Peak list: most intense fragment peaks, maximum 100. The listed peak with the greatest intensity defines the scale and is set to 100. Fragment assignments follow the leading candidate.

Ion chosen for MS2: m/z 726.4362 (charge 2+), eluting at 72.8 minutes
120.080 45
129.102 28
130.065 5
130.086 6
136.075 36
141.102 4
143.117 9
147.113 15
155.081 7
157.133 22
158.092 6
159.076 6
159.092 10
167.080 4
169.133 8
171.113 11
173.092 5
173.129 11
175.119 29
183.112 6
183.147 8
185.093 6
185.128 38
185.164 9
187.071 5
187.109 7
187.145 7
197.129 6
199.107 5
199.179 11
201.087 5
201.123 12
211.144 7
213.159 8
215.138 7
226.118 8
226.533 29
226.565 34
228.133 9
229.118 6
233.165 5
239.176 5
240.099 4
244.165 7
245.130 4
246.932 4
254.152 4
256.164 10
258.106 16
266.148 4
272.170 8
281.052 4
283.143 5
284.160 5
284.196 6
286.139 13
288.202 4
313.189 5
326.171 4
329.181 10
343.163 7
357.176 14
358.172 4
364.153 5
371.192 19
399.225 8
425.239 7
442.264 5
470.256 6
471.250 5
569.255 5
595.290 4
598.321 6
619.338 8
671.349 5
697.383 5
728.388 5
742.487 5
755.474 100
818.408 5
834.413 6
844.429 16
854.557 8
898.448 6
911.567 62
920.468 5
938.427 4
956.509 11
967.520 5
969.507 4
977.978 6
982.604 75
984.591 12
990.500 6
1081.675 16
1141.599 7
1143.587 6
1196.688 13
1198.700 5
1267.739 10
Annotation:
- 157.133: a2
- 158.092: y1-NH3
- 175.119: y1
- 185.128: b2
- 228.133: internal-VAG
- 256.164: b3
- 258.106: internal-AAD
- 284.196: internal-IIG
- 286.139: internal-ADV
- 343.163: internal-DVAG
- 357.176: internal-AADV
- 371.192: b4
- 442.264: a5
- 470.256: b5
- 598.321: b7
- 697.383: b8
- 755.474: y7
- 854.557: y8
- 911.567: y9
- 982.604: y10
- 1081.675: y11
- 1196.688: y12
- 1267.739: y13
Candidate sequences:
- LAADVAGVPTVIIGR [99%]
PTMs: none | Formula: C65H114N18O19 | Calculated monoisotopic mass: 1450.8508 Da | Bond coverage: 8 of 14 | Order not fixed by the main ion series: L1-A2, P9-G14

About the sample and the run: The sample: material: tomb wall material. The proteins underwent trypsin digestion. Run on Orbitrap Exploris 480.